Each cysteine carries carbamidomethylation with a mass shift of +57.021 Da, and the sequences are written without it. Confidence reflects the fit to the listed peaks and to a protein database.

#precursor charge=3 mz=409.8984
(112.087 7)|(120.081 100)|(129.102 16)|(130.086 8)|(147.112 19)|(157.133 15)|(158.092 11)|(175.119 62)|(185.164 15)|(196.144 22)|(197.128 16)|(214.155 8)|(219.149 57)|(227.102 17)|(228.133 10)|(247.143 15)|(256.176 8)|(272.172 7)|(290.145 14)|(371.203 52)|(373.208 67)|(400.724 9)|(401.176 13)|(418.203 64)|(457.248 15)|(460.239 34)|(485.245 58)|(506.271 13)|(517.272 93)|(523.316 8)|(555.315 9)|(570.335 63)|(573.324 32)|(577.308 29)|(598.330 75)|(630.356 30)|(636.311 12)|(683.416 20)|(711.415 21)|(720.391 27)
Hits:
1. RVN[Deamidated]GGLLVQDR: 99%
Formula: C51H90N18O17 | Theoretical neutral mass: 1226.6731 Da | Precursor error: +0.2 ppm | Cleavages seen: 8 of 10 | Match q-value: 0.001
Fragment annotation:
112.087,Imm-R-NH3
120.081,b2-NH3 2+
158.092,y1-NH3
175.119,y1
228.133,VQ internal
256.176,b2
290.145,y2
371.203,b3
401.176,y3-NH3
418.203,y3
457.248,a5
485.245,b5
517.272,y4
570.335,a6
598.330,b6
630.356,y5
683.416,a7
711.415,b7

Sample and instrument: Proteins were cut into peptides with trypsin. Acquired on Q Exactive with HCD.